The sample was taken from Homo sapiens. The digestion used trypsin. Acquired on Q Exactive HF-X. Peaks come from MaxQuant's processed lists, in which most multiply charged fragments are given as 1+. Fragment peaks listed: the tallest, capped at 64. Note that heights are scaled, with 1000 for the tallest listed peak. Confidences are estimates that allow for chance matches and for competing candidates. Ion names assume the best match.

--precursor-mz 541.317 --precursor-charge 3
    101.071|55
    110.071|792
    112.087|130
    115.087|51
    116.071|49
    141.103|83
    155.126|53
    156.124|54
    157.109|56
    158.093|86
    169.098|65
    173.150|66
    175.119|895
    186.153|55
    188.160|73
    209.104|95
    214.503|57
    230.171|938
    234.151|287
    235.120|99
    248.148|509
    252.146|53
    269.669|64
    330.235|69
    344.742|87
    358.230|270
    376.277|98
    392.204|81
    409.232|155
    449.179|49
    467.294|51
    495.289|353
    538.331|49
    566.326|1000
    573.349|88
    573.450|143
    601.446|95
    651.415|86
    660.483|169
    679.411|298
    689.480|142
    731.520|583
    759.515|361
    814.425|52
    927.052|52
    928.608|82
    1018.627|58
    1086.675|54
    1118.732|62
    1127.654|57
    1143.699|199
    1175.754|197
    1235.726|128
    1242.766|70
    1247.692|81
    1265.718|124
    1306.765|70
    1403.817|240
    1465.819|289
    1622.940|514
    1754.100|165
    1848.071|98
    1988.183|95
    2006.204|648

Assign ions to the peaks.
175.119 (y1); 573.349 (y4); 1127.654 (y9); 358.230 (b1); 495.289 (b2); 248.148 (b2 2+); 566.326 (b3); 679.411 (b4); 157.109 (y1-H2O); 158.093 (y1-NH3); 1247.692 (y10-NH3); 330.235 (a1); 467.294 (a2); 538.331 (a3); 651.415 (a4); 101.071 (immonium Q); 110.071 (immonium H); 112.087 (immonium R-NH3); 230.171 (whole tag)

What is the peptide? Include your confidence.
(tmt)-QHALLQEELRR
Confidence: 0.99

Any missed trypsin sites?
1 altogether: after R10.

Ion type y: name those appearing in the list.
y1, y4 and y9.